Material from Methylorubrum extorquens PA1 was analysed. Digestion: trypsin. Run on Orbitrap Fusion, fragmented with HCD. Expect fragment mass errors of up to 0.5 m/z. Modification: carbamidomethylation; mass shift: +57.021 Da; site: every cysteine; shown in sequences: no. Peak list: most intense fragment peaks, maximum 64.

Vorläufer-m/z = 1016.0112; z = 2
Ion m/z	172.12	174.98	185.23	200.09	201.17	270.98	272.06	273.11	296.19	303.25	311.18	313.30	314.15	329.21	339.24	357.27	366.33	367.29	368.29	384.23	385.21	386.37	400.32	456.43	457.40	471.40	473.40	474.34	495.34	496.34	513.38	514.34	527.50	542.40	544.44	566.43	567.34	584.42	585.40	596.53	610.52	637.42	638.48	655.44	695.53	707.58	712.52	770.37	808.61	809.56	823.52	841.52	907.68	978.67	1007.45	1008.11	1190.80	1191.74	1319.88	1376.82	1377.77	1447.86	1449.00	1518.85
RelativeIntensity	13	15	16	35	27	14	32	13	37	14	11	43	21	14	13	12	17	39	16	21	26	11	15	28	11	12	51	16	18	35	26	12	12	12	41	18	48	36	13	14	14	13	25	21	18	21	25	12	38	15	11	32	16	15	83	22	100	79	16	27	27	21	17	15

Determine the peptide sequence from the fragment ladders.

The precursor is at m/z 1016.0112, its charge is 2+, and its neutral mass is 2030.008 Da.

In the y series, reading runs from the C-terminus and begins at water plus a proton (19.018):
y2 303.25: +284.23 = possibly F + H, or H + M(+15.99), or K/Q + R (order not shown)
y4 473.40: +170.15 = possibly A + V, or G + L/I (order not shown)
y5 544.44: +71.04 = A
y6 707.58: +163.14 = Y
y7 808.61: +101.03 = T
y8 907.68: +99.07 = V
y9 978.67: +70.99 = A
y11 1190.80: +212.13 = possibly D + P, or L/I + V (order not shown)
y12 1319.88: +129.08 = E
y13 1376.82: +56.94 = G
y14 1447.86: +71.04 = A
y15 1518.85: +70.99 = A
The last y ion falls 512.17 short of MH+, which corresponds to a gap (residues unknown)

b series from the N-terminal end, starting value H+ (1.007):
b2 200.09: +199.08 = possibly A + K/Q (order not shown)
b3 313.30: +113.21 = L/I
b4 384.23: +70.93 = A
b5 513.38: +129.15 = E
b6 584.42: +71.04 = A
b7 655.44: +71.02 = A
b8 712.52: +57.08 = G
b9 841.52: +129.00 = E

The steps fix <gap 199.08>LAEAAGE<gap 212.13>AVTYA<gap 170.15><gap 284.23>, where a mass stands for residues that they leave open. L stands for leucine or isoleucine, which have the same mass.

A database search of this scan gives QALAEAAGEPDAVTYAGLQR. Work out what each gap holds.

QA accounts for the 199.08 gap (calc. 199.096).
PD accounts for the 212.13 gap (calc. 212.080).
GL accounts for the 170.15 gap (calc. 170.106).
QR accounts for the 284.23 gap (calc. 284.160).
The peptide's calculated mass is 2030.007 Da.

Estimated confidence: very strong, 99%
What each peak is: a2 = 172.12, b2 = 200.09, b3-NH3 = 296.19, y2 = 303.25, b3 = 313.30, b4-H2O = 366.33, b4-NH3 = 367.29, b4 = 384.23, y4-NH3 = 456.43, y4-NH3 M+1 = 457.40, y4 = 473.40, y4 M+1 = 474.34, b5-H2O = 495.34, b5-NH3 = 496.34, b5 = 513.38, b5 M+1 = 514.34, y5 = 544.44, b6-H2O = 566.43, b6-NH3 = 567.34, b6 = 584.42, b6 M+1 = 585.40, b7-H2O = 637.42, b7-NH3 = 638.48, b7 = 655.44, b8-NH3 = 695.53, y6 = 707.58, b8 = 712.52, y7 = 808.61, y7 M+1 = 809.56, b9-H2O = 823.52, b9 = 841.52, y8 = 907.68, y9 = 978.67, prec-H2O++ = 1007.45, y11 = 1190.80, y11 M+1 = 1191.74, y12 = 1319.88, y13 = 1376.82, y13 M+1 = 1377.77, y14 = 1447.86, y14 M+1 = 1449.00, y15 = 1518.85